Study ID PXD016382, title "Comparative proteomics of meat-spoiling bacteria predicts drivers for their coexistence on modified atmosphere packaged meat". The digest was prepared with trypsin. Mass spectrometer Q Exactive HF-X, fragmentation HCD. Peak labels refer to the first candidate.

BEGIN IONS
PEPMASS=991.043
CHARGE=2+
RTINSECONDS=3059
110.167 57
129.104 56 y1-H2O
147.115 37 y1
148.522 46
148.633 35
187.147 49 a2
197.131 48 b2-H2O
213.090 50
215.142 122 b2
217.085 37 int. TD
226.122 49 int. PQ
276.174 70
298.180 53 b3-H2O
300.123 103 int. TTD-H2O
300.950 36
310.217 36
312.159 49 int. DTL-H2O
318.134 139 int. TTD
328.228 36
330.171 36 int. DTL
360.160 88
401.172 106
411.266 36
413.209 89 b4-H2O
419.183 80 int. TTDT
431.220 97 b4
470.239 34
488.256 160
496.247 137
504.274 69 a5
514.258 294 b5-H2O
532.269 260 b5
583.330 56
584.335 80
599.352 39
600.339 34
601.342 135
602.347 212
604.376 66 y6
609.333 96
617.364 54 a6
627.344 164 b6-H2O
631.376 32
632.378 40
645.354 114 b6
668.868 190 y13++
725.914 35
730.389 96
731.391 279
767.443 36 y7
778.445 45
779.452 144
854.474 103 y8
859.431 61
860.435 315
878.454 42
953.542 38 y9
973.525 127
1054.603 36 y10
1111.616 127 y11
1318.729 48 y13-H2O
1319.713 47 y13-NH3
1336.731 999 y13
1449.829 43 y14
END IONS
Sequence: ITTDTLPQGTVSYSGSLLK
P(correct): 99%
Competing matches: none
PTMs: none
Chemical formula: C87H145N21O31
Calculated monoisotopic mass: 1980.0415 Da
Share of listed intensity explained: 57%
Source protein: Nuclease SbcCD subunit D (sbcD, A0A2X0QUS5)
Organism: Brochothrix thermosphacta
Neutral mass: 1980.071 Da
Residues whose order the peaks leave open: I1-T2, T3-D4, P7-Q8, S14-L18